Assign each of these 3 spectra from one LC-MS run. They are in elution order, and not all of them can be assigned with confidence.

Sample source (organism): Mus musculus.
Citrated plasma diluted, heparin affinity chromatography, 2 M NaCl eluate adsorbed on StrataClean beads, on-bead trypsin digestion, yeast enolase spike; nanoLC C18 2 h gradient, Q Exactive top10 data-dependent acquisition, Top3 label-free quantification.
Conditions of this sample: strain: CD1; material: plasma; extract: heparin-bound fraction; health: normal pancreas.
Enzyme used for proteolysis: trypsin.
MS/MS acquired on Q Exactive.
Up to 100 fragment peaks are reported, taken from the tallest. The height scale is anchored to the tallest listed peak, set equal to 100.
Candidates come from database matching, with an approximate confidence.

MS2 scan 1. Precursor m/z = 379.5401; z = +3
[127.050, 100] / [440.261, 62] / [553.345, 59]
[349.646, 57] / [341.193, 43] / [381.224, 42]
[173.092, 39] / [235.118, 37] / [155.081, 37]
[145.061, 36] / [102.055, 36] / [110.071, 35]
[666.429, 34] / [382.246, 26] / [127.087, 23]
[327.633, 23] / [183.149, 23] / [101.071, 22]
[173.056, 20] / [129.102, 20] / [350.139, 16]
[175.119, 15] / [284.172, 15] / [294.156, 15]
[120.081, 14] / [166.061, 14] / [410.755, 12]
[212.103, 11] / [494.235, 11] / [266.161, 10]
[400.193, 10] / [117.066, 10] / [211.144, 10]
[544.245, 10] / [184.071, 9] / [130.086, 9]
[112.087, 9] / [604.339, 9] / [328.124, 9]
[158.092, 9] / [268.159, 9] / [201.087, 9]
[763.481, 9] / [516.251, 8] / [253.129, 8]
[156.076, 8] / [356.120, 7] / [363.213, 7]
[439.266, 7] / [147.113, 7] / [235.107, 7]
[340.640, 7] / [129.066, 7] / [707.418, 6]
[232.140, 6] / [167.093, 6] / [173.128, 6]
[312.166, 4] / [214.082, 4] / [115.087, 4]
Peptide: GDSGGPLIVH(+57.02)K
Reliability: moderate
Observed mass: 1135.598 Da
Annotated peaks:
| m/z | ion |
|---|---|
| 440.261 | y(3)+ |
| 553.345 | y(4)+ |
| 341.193 | y(2)+ |
| 145.061 | a(2)+ |
| 110.071 | immonium H |
| 666.429 | y(5)+ |
| 382.246 | y(6)++ |
| 173.056 | b(2)+ |
| 129.102 | y(1)-H2O+ |
| 410.755 | y(7)++ |
| 212.103 | int GGP |
| 130.086 | y(1)-NH3+ |
| 763.481 | y(6)+ |
| 356.120 | b(5)-H2O+ |
| 439.266 | y(8)++ |
| 147.113 | y(1)+ |

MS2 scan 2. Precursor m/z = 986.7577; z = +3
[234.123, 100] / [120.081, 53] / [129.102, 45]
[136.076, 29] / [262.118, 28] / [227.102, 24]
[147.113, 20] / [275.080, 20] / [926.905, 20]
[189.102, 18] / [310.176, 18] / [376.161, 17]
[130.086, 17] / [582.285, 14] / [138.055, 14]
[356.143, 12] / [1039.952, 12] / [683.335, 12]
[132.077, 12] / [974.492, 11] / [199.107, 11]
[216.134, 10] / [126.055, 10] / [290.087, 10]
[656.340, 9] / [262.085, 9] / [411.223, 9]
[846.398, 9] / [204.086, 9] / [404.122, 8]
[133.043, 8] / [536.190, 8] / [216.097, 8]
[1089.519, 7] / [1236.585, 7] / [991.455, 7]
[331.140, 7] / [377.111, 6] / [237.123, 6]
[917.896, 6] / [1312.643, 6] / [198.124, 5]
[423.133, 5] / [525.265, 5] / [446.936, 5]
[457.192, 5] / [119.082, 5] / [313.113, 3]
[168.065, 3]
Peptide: (+57.02)-GFNC(+57.02)ESKPEPEETC(+57.02)FDKYTGNTYK
Reliability: moderate
Observed mass: 2957.251 Da
Annotated peaks:
| m/z | ion |
|---|---|
| 234.123 | a(2)+ |
| 120.081 | immonium F |
| 129.102 | y(1)-H2O+ |
| 136.076 | immonium Y |
| 262.118 | b(2)+ |
| 227.102 | int PE |
| 147.113 | y(1)+ |
| 275.080 | int NC(+57.02) |
| 926.905 | y(15)++ |
| 310.176 | y(2)+ |
| 376.161 | b(3)+ |
| 130.086 | y(1)-NH3+ |
| 582.285 | y(5)+ |
| 356.143 | int EPE |
| 1039.952 | y(17)++ |
| 683.335 | y(6)+ |
| 974.492 | y(8)+ |
| 199.107 | int PE-CO |
| 216.134 | int SK |
| 262.085 | int TC(+57.02) |
| 411.223 | y(3)+ |
| 846.398 | y(7)+ |
| 404.122 | int NC(+57.02)E |
| 133.043 | immonium C(cam) |
| 536.190 | b(4)+ |
| 216.097 | int NT |
| 1089.519 | y(9)+ |
| 1236.585 | y(10)+ |
| 377.111 | int C(+57.02)ES |
| 917.896 | y(15)-H2O++ |
| 198.124 | int SK-H2O |
| 423.133 | int C(+57.02)FD |
| 525.265 | y(4)+ |
| 457.192 | int PEET |

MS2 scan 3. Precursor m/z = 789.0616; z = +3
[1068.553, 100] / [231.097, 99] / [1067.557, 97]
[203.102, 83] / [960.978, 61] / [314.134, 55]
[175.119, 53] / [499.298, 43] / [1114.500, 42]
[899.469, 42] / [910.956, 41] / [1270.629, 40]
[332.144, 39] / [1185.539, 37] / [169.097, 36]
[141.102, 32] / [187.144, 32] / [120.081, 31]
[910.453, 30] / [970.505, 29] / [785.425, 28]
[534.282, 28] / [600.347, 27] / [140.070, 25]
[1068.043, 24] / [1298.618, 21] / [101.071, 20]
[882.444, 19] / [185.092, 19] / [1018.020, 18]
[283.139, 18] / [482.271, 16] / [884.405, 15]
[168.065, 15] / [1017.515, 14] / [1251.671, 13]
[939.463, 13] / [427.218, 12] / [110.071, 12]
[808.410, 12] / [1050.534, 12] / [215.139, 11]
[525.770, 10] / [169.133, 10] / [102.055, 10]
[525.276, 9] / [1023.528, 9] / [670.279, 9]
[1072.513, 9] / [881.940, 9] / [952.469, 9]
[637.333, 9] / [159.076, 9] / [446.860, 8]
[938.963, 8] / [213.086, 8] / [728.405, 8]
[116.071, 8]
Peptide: TETITGFQVDAIPANGQTPVQR with a sodium ion in place of a proton (+21.982 Da); the site is not settled
Reliability: high
Protein: Fibronectin (Fn1, P11276) | Protein positions: 1928-1949 | Protein's organism: Mus musculus | Observed mass: 2364.163 Da
Annotated peaks:
| m/z | ion |
|---|---|
| 1068.553 | y(10)+ iso1 |
| 231.097 | b(2)+ |
| 1067.557 | y(10)+ |
| 203.102 | a(2)+ |
| 960.978 | y(18)++ |
| 314.134 | b(3)-H2O+ |
| 175.119 | y(1)+ |
| 499.298 | y(4)+ |
| 1114.500 | b(10)+ |
| 899.469 | y(8)+ |
| 910.956 | y(17)++ iso1 |
| 1270.629 | a(12)+ |
| 332.144 | b(3)+ |
| 1185.539 | b(11)+ |
| 169.097 | int PA |
| 141.102 | int PA-CO |
| 187.144 | int TI-CO |
| 120.081 | immonium F |
| 910.453 | y(17)++ |
| 970.505 | y(9)+ |
| 785.425 | y(7)+ |
| 534.282 | y(10)++ |
| 600.347 | y(5)+ |
| 1068.043 | y(20)++ |
| 1298.618 | b(12)+ |
| 101.071 | immonium Q |
| 882.444 | y(8)-NH3+ |
| 1018.020 | y(19)++ iso1 |
| 283.139 | int PAN |
| 482.271 | y(4)-NH3+ |
| 1017.515 | y(19)++ |
| 1251.671 | y(12)+ |
| 427.218 | b(4)-H2O+ |
| 808.410 | y(15)++ |
| 1050.534 | y(10)-NH3+ |
| 215.139 | int TI |
| 525.770 | y(10)-NH3++ |
| 102.055 | immonium E |
| 525.276 | y(10)-H2O++ |
| 881.940 | y(16)++ |
| 952.469 | y(18)-NH3++ |
| 159.076 | int TG |
| 213.086 | b(2)-H2O+ |
| 728.405 | y(6)+ |